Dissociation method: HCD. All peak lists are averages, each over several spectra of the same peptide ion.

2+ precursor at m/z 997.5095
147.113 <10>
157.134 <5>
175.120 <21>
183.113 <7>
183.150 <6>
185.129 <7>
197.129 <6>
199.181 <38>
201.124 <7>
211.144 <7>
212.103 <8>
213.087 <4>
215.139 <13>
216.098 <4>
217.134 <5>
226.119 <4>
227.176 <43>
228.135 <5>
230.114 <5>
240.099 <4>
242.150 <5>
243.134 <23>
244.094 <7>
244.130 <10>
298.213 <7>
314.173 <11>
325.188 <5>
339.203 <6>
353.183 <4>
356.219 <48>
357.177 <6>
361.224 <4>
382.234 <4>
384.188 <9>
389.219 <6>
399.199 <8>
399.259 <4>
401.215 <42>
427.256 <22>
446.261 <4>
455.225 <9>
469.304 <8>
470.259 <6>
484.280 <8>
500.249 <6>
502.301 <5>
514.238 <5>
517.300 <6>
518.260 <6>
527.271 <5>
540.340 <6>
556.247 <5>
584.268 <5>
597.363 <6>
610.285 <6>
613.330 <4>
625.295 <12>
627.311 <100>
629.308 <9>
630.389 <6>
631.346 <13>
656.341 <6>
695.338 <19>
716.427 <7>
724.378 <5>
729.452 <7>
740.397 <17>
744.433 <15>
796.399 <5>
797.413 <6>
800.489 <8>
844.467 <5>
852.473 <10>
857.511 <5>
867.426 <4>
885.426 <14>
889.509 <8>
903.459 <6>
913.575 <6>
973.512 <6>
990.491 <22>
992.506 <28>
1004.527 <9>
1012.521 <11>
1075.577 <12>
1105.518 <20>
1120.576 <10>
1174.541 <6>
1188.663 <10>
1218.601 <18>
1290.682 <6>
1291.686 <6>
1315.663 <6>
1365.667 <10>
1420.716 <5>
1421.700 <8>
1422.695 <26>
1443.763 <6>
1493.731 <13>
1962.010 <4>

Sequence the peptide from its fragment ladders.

Precursor (2+) at m/z 997.5095: neutral mass 1993.004 Da.

Series: y; read from: C-terminus; start: water plus a proton (19.018):
y1 175.120: +156.102 = R
y3 401.215: +226.095 = a mass that would fit E + P
y5 627.311: +226.096 = a mass that would fit E + P
y6 740.397: +113.086 = L/I
y7 903.459: +163.062 = Y
y8 990.491: +87.032 = S
y9 1105.518: +115.027 = D
y10 1218.601: +113.083 = L/I
y11 1365.667: +147.066 = F
y12 1422.695: +57.028 = G
y13 1493.731: +71.036 = A
The whole peptide (MH+) lies 500.28 above the last y ion, matching a gap that this step does not resolve

With a proton (1.007) as the starting point, the b ladder from the N-terminus reads:
b2 227.176: +226.169 = a mass that would fit L/I + L/I
b3 356.219: +129.043 = E
b? 889.509: +533.290 = a gap that this step does not resolve
b? 1004.527: +115.018 = D

Joining the ladders at b 356.219 and y 1493.731: 145.07 = L/I(+31.99)

These steps get as far as {226.169}EL[+31.9898]AGFLDSYL{226.096}{226.095}R, leaving the gaps open. Each L may be isoleucine.

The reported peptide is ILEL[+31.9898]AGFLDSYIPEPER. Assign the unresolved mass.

IL accounts for the 226.169 gap (calc. 226.168).
PE accounts for the 226.096 gap (calc. 226.095).
PE accounts for the 226.095 gap (calc. 226.095).
Its calculated mass is 1993.004 Da, and the precursor gives 1993.004.

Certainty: 99%
Peak assignments: 175.120: y(1), 183.150: internal IP-CO, 199.181: a(2), 211.144: internal IP, 215.139: internal LE-CO, 227.176: b(2), 243.134: internal LE, 356.219: b(3), 384.188: y(3)-NH3, 389.219: internal AGFL, 401.215: y(3), 610.285: y(5)-NH3, 627.311: y(5), 740.397: y(6), 889.509: b(8), 903.459: y(7), 990.491: y(8), 1004.527: b(9), 1105.518: y(9), 1218.601: y(10), 1365.667: y(11), 1422.695: y(12), 1493.731: y(13)